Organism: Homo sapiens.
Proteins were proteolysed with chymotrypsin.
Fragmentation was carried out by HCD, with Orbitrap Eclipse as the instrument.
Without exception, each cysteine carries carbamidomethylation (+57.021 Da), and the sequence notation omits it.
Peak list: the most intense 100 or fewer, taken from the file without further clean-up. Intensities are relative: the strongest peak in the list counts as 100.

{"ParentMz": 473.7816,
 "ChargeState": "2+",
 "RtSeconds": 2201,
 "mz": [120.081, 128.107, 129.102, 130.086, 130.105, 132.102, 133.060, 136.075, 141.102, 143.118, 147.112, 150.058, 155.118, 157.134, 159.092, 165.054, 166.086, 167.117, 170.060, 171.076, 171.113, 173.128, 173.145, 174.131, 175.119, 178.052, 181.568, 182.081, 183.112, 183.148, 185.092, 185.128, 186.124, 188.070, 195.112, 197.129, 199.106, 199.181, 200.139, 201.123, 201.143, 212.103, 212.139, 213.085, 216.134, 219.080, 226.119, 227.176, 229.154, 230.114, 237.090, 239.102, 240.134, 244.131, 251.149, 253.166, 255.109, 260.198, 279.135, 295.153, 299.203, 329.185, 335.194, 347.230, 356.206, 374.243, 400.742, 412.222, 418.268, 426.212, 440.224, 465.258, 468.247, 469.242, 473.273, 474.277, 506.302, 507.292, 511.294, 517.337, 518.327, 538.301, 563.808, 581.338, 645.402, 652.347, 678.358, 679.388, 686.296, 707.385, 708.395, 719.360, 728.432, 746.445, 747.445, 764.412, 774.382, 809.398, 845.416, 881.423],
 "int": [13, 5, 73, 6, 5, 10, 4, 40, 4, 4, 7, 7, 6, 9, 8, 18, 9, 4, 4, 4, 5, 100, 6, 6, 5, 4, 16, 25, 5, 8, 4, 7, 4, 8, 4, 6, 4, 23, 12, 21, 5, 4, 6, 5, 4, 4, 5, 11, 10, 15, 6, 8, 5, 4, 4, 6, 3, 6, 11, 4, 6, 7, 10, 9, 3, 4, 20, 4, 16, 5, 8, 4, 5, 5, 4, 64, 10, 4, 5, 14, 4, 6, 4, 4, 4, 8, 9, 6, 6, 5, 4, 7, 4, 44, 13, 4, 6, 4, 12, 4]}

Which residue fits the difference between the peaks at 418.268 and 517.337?
Gap of 99.069 observed, consistent with residue mass 99.068 for valine (V).

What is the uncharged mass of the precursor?
Using (m/z − 1.00728) × 2, the mass is 945.549 Da.

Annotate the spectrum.
y1-H2O at 129.102; y1-NH3 at 130.086; y1-H2O iso1 at 130.105; y1 at 147.112; a2 at 173.128; a2 iso1 at 174.131; b2-H2O at 183.112; b2 at 201.123; y2 at 260.198; internal TQV at 329.185; y3 at 347.230; b4-H2O at 412.222; y4 at 418.268; b5-H2O at 511.294; y5 at 517.337; y6 at 645.402; y7-H2O at 728.432; y7 at 746.445; y7 iso1 at 747.445

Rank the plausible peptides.
  SITQVASIK (0.99)

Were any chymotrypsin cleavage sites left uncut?
The peptide contains none.